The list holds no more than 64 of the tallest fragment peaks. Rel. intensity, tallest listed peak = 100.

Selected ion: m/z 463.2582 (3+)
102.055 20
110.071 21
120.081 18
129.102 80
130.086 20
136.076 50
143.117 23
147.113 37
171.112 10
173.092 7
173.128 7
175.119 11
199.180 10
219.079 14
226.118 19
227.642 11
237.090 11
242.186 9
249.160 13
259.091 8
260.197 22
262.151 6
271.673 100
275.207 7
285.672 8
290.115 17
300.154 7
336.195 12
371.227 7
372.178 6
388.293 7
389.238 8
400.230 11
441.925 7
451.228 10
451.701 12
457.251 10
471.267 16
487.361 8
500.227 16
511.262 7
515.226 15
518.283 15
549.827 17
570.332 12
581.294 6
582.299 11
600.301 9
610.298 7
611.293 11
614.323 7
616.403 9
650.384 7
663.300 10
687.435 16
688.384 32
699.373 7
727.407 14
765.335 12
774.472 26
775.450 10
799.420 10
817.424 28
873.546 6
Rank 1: M[Oxidation]AAPQVSAEVLKK [99%]
PTMs: oxidation on M1
Molecular formula: C60H106N16O19S
Monoisotopic mass: 1386.7541 Da
Error: -0.9 ppm
Matched intensity: 35%
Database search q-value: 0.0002
Order taken from the database: M1-A2, P4-Q5
Peak identities: 102.055 imm(E) | 129.102 y1-H2O | 130.086 y1-NH3 | 147.113 y1 | 219.079 b2 | 226.118 b3-CH4SO | 275.207 y2 | 290.115 b3 | 300.154 int(AEV) | 388.293 y3 | 441.925 p-CH4SO^3 | 451.228 b5-CH4SO | 457.251 p-H2O^3 | 487.361 y4 | 515.226 b5 | 549.827 y10^2 | 616.403 y5 | 687.435 y6 | 774.472 y7 | 873.546 y8

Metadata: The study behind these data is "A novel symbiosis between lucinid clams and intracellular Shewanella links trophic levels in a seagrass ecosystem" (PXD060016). Metaproteomic study of gill tissue from the lucinid clam Loripes orbiculatus collected in intertidal seagrass meadows at two sites, characterising the sulfur-oxidizing symbiont and a novel intracellular Shewanella symbiont. Twenty specimens (10 per site) were analysed. The proteins were cleaved with trypsin. Spectra were acquired by HCD fragmentation; the instrument was Q Exactive HF.